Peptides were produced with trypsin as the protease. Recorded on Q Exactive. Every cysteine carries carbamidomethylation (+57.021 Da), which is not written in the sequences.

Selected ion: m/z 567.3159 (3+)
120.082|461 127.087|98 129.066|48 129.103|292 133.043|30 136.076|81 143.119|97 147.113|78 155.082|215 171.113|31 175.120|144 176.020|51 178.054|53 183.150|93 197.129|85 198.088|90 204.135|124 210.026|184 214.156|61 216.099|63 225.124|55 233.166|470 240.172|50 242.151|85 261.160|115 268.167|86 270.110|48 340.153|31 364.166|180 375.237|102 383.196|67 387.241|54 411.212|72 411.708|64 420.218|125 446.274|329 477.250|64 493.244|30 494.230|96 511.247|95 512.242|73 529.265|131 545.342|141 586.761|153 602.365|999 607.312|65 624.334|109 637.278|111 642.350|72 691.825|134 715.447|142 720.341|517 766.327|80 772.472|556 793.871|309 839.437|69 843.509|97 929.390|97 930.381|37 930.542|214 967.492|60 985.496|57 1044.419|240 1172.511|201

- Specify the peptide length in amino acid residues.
  Residues: 17.

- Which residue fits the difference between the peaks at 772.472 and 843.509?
  A difference of 71.037 is observed; it matches alanine (A), residue mass 71.037.

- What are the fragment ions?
  175.120 is y1 +R | 375.237 is y3 +SI | 446.274 is y4 +A | 545.342 is y5 +V | 602.365 is y6 +G | 715.447 is y7 +L | 772.472 is y8 +G | 843.509 is y9 +A | 930.542 is y10 +S | 242.151 is b2 +QL | 529.265 is b5 +DAT | 642.350 is b6 +L | 985.496 is b10 | 225.124 is b2-NH3 | 340.153 is b3-NH3 | 512.242 is b5-NH3 | 624.334 is b6-H2O | 839.437 is b8-H2O | 967.492 is b10-H2O | 214.156 is a2 | 198.088 is int. SAG-H2O | 216.099 is int. SAG

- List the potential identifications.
  QLDATLQSAGLGVASIR, 0.99
Likely co-fragmented peptide: IFGPIKDYECLCGK, 3+, precursor 567.28. Ions: 147.113 is y1 | 204.135 is y2 | 261.160 is b2 | 364.166 is y3 | 477.250 is y4 | 637.278 is y5 | 766.327 is y6 | 929.390 is y7 | 1044.419 is y8 | 1172.511 is y9